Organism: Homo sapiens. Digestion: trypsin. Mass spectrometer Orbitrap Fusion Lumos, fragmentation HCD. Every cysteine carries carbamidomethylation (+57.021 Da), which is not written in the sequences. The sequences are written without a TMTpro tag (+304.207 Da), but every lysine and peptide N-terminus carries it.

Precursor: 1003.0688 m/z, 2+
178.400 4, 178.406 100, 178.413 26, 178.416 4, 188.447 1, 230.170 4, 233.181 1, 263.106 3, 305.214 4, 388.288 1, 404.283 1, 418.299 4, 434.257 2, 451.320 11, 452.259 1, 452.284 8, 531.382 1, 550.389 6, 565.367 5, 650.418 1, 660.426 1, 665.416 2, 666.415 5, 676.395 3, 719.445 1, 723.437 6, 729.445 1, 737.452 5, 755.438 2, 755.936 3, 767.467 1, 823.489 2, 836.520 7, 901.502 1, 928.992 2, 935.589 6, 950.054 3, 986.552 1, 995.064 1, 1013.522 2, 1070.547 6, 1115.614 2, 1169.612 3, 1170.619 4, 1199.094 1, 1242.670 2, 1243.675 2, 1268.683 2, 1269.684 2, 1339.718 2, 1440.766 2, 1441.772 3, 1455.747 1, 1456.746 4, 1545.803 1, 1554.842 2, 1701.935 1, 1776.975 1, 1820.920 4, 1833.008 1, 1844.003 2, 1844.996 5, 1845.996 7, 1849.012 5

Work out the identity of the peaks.
305.214 = cleaved tag | 451.320 = y(1) | 452.284 = b(1) | 550.389 = y(2) | 565.367 = b(2) | 665.416 = y(3) | 666.415 = b(3) | 719.445 = b(4)-H2O | 737.452 = b(4) | 836.520 = b(5) | 935.589 = b(6) | 1013.522 = y(6) | 1070.547 = y(7) | 1169.612 = y(8) | 1170.619 = y(8) iso1 | 1268.683 = y(9) | 1269.684 = y(9) iso1 | 1339.718 = y(10) | 1440.766 = y(11) | 1441.772 = y(11) iso1 | 1455.747 = b(11)

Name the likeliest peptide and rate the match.
  FLTAVVGSTCDVK [0.99]